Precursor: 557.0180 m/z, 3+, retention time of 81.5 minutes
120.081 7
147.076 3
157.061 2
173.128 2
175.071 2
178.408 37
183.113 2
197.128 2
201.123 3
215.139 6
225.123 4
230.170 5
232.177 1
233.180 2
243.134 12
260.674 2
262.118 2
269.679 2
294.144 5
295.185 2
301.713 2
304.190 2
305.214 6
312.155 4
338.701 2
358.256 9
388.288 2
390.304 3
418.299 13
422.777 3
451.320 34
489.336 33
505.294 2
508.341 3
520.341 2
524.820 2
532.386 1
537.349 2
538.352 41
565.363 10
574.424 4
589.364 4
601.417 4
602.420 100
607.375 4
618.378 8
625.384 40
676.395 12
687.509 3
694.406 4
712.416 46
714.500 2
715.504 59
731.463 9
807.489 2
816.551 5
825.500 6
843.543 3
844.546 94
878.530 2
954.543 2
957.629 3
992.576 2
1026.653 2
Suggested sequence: (tmtpro)-IALLELSSSK(tmtpro)
Probability: 0.99
Alternative assignments: none found
PTMs: a TMTpro tag on the N-terminus and a TMTpro tag on K10; Molecular formula: C63[13C]14H135N13[15N]4O22; Calculated monoisotopic mass: 1668.0319 Da; Precursor error: +0.2 ppm; Intensity explained: 78%; Bond coverage: 9 of 9; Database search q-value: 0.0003; Organism: Homo sapiens; Observed mass: 1668.032 Da; Specificity: one end was not made by the enzyme; Stretches of unproven order: none
Peaks accounted for: 147.08 [internal SS-CO], 157.06 [internal SS-H2O], 173.13 [internal LS-CO], 175.07 [internal SS], 183.11 [internal LS-H2O], 201.12 [internal LS], 215.14 [internal LE-CO], 225.12 [internal LE-H2O], 243.13 [internal LE], 260.67 [y2-H2O^2+], 269.68 [y2^2+], 304.19 [y3-H2O^2+], 305.21 [cleaved tag], 390.30 [a1], 418.30 [b1], 451.32 [y1], 489.34 [b2], 520.34 [y2-H2O], 538.35 [y2], 574.42 [a3], 602.42 [b3], 607.38 [y3-H2O], 625.38 [y3], 687.51 [a4], 694.41 [y4-H2O], 712.42 [y4], 715.50 [b4], 807.49 [y5-H2O], 816.55 [a5], 825.50 [y5], 844.55 [b5], 954.54 [y6], 957.63 [b6], 1026.65 [b7-H2O]

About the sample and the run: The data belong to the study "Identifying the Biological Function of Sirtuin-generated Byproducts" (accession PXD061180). Species: Homo sapiens. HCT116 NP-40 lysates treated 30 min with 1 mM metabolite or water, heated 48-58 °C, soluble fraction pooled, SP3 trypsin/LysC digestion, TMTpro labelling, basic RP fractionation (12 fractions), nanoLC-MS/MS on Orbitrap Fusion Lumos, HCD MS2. Conditions of this sample: strain: HCT116; material: cell lysate; extract: soluble fraction after 48-58 °C heat gradient; multiplexed treatments: water control, O-acetyl-ADP-ribose, ADP-ribose, nicotinamide, NAD, AMP (1 mM each). The peptides result from digestion with trypsin. Data were collected with HCD fragmentation on Orbitrap Fusion Lumos.